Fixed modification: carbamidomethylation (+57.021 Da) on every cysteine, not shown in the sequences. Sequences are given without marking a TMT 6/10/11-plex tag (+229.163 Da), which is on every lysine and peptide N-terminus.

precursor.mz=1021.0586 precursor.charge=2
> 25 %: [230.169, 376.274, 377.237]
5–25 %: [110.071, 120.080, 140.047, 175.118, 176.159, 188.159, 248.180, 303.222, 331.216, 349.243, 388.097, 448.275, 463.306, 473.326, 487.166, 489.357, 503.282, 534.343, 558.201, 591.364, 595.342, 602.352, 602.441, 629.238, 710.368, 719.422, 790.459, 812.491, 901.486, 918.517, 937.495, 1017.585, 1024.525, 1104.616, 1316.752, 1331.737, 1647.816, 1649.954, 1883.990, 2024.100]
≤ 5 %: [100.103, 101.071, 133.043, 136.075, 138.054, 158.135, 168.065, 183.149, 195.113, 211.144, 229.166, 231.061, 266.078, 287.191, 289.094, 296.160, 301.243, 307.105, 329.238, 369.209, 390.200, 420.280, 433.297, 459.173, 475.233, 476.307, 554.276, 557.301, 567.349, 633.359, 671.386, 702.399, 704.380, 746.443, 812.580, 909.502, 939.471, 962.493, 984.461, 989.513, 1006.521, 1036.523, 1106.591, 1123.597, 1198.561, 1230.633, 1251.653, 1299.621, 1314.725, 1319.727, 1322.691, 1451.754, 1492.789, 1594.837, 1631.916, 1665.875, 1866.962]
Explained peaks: y1+ = 376.274, y2+ = 463.306, y3+ = 534.343, y4+ = 591.364, y5+ = 719.422, y6+ = 790.459, y7+ = 918.517, y8+ = 1017.585, y9+ = 1104.616, y11+ = 1331.737, b1+ = 377.237, b2+ = 448.275, b3+ = 595.342, b4+ = 710.368, b6+ = 937.495, b7+ = 1024.525, b8+ = 1123.597, b9+ = 1251.653, b10+ = 1322.691, y5-NH3+ = 702.399, y7-NH3+ = 901.486, y11-NH3+ = 1314.725, b7-H2O+ = 1006.521, b14-H2O+ = 1647.816, a1+ = 349.243, a2+ = 420.280, a3+ = 567.349, a6+ = 909.502, Imm-Q = 101.071, Imm-F = 120.080, whole tag = 230.169
Proposed peptide: FAFDNISVQAQGASK
Confidence: 99%
Modifications: only the fixed ones
Formula: C86[13C]8H147N21[15N]2O27
Matched intensity: 51%
Bonds covered: 13 of 14
Protein: DUF3730 domain-containing protein (NEMVEDRAFT_v1g211371, A7SF91)
Protein positions: 9-23
Organism: Nematostella vectensis
Measured neutral mass: 2040.103 Da
Order not fixed by the main ion series: N5-I6

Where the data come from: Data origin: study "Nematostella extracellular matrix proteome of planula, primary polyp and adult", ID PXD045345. Sample origin: Nematostella vectensis. Sample conditions: material: decellularized mesoglea (extracellular matrix). enzyme=trypsin. Measured on Q Exactive.